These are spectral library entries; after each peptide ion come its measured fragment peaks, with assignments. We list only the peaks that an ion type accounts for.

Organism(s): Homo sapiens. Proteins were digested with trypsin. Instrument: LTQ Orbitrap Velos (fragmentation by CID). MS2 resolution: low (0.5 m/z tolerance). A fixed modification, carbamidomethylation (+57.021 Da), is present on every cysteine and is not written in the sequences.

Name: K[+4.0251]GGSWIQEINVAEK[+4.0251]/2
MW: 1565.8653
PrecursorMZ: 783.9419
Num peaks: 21
351.27 49 y(3)+
564.21 60 y(5)+
633.27 81 b(6)+
677.45 43 y(6)+
806.46 100 y(7)+
917.42 82 y(8)-NH3+
934.38 99 y(8)+
935.45 51 y(8)+ iso1
1003.48 62 b(9)+
1004.42 46 b(9)+ iso1
1047.43 94 y(9)+
1048.51 71 y(9)+ iso1
1117.47 59 b(10)+
1216.52 93 b(11)+
1217.59 51 b(11)+ iso1
1287.58 83 b(12)+
1288.60 55 b(12)+ iso1
1416.51 78 b(13)+
1417.56 69 b(13)+ iso1
1434.67 74 y(13)+
1435.54 78 y(13)+ iso1
Probability: 99%

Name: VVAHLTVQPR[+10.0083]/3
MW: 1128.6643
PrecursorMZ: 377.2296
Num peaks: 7
171.14 13 a(2)+
199.15 9 b(2)+
282.25 13 y(2)+
410.34 9 y(3)+
466.41 100 y(8)++
509.32 9 y(4)+
515.62 38 y(9)++
Probability: 98%

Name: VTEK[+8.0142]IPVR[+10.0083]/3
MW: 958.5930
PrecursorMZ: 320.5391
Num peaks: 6
201.10 10 b(2)+
290.26 9 b(5)++
380.12 35 y(6)++
381.26 46 y(3)+
430.80 100 y(7)++
466.30 9 b(4)+
Probability: 98%

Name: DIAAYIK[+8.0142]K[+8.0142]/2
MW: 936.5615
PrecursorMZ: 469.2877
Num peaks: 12
201.09 42 a(2)+
229.13 16 b(2)+
300.19 9 b(3)+
355.25 7 y(6)++
371.02 7 b(4)+
404.33 5 y(3)+
411.47 42 y(7)++
567.31 19 y(4)+
638.38 31 y(5)+
639.46 6 y(5)+ iso1
709.45 100 y(6)+
710.44 23 y(6)+ iso1
Probability: 99%